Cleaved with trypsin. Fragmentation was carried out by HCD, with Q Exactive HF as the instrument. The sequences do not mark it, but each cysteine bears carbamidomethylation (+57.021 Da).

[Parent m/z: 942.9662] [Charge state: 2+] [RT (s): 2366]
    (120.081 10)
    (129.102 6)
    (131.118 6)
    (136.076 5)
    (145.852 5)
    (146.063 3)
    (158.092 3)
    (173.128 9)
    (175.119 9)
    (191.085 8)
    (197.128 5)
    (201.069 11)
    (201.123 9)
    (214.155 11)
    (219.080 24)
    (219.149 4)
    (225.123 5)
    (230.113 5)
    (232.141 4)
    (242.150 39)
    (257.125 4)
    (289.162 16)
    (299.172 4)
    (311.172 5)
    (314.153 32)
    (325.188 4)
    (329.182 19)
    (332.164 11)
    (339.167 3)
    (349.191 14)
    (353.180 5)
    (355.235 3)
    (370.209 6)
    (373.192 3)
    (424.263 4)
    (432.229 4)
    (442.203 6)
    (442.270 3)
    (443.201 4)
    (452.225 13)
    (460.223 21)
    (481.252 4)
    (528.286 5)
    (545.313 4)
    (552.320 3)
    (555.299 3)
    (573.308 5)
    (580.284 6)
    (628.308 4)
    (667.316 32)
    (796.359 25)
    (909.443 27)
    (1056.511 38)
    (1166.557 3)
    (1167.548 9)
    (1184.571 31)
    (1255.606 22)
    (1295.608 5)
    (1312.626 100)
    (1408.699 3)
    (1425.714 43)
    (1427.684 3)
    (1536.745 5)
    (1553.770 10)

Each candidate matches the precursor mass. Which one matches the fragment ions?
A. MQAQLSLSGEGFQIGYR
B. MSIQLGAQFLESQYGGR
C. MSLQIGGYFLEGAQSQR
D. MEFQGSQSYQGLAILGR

B, namely MSIQLGAQFLESQYGGR. How many b and y ions match? 1 for A, 19 for B, 10 for C and 2 for D.

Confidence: almost certain, 99%
Fragment annotation:
ion	m/z
imm. F	120.081
imm. Y	136.076
y1-NH3	158.092
internal-SI-CO	173.128
y1	175.119
a2	191.085
b2-H2O	201.069
internal-SI	201.123
internal-IQ-CO	214.155
b2	219.080
y2	232.141
internal-IQ	242.150
internal-GAQ	257.125
y3	289.162
internal-QLG	299.172
internal-SIQ-H2O	311.172
b3-H2O	314.153
internal-SIQ	329.182
b3	332.164
internal-IQL	355.235
internal-QLGA	370.209
a4	432.229
internal-SIQL	442.270
b4-NH3	443.201
y4	452.225
b4	460.223
a5	545.313
b5-H2O	555.299
b5	573.308
y5	580.284
y11^2	628.308
y6	667.316
y7	796.359
y8	909.443
y9	1056.511
y10-H2O	1166.557
y10-NH3	1167.548
y10	1184.571
y11	1255.606
y12-NH3	1295.608
y12	1312.626
y13-NH3	1408.699
y13	1425.714
y14-NH3	1536.745
y14	1553.770